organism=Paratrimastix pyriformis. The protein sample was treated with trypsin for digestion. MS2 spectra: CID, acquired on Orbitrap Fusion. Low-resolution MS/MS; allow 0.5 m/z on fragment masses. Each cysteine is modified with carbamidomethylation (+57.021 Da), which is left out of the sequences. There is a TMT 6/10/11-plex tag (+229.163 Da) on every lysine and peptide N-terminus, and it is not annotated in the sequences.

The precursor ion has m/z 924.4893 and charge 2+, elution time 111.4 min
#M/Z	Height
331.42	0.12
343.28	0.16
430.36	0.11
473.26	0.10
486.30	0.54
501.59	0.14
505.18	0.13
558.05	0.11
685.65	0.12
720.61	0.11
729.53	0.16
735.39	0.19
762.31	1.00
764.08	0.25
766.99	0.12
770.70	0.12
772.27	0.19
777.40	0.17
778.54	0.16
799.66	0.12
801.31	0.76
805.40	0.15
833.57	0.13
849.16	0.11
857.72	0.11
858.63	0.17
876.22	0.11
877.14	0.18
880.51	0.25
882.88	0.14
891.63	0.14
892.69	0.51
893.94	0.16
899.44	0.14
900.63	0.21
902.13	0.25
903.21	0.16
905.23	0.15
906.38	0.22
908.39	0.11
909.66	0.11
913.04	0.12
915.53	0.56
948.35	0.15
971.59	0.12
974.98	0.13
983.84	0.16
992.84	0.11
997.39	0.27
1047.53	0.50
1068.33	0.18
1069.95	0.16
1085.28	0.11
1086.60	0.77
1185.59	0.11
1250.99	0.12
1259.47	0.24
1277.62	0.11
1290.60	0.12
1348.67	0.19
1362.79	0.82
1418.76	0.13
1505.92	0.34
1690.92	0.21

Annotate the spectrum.
343.28 [b1], 430.36 [b2], 473.26 [a3], 486.30 [y4], 762.31 [y6], 801.31 [b6], 900.63 [b7], 915.53 [precursor-H2O++], 948.35 [y8], 971.59 [b8], 1047.53 [y9], 1086.60 [b9], 1290.60 [y11], 1362.79 [b11], 1418.76 [y13], 1505.92 [y14]

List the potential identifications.
- ISAGQDVADFEPTLR - 0.99

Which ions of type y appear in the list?
y4, y6, y8, y9, y11, y13 and y14.

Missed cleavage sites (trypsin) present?
Missed cleavages: none.